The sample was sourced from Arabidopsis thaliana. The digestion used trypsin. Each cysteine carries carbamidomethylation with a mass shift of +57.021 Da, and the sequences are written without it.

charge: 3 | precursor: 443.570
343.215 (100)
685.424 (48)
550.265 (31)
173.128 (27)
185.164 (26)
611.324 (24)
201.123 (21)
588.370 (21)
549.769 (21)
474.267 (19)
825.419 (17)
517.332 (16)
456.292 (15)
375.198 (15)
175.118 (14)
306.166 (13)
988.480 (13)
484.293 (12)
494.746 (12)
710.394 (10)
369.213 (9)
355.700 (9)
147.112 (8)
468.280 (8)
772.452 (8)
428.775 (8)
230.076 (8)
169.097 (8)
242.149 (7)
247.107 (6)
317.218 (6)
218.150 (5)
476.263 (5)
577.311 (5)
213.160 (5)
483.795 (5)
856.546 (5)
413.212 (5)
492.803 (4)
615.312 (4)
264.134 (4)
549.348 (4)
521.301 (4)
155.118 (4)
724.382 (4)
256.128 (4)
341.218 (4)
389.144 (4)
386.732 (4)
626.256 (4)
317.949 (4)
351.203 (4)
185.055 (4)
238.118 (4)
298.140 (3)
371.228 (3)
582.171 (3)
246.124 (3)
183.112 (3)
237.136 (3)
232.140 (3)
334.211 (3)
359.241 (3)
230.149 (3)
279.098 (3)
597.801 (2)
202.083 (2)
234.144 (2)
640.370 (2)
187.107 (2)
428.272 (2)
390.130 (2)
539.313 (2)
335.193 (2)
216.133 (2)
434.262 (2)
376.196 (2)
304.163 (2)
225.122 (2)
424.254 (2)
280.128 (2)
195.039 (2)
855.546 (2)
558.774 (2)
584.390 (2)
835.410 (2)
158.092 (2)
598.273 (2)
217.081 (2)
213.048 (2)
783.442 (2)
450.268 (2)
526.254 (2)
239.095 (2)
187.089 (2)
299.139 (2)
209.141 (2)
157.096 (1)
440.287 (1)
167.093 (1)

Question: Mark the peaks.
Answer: 175.118: y1, 304.163: y2, 375.198: y3, 474.267: y4, 611.324: y5, 306.166: y5²⁺, 710.394: y6, 355.700: y6²⁺, 825.419: y7, 413.212: y7²⁺, 988.480: y8, 494.746: y8²⁺, 558.774: y9²⁺, 615.312: y10²⁺, 213.160: b2, 341.218: b3, 158.092: y1-NH3, 549.769: y9-H2O²⁺, 550.265: y9-NH3²⁺, 185.164: a2

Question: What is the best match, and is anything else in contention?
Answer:
* VLQYDVHVAER (very high)

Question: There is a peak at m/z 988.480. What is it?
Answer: Identity of m/z 988.480: y8 - the last 8 residues (YDVHVAER), charge 1+.

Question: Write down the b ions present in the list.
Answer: b2 and b3.

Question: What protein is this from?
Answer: Beta-adaptin-like protein A (BETAA-AD, Q9LDK9), residues 549 to 559 (shared; other genes: 4).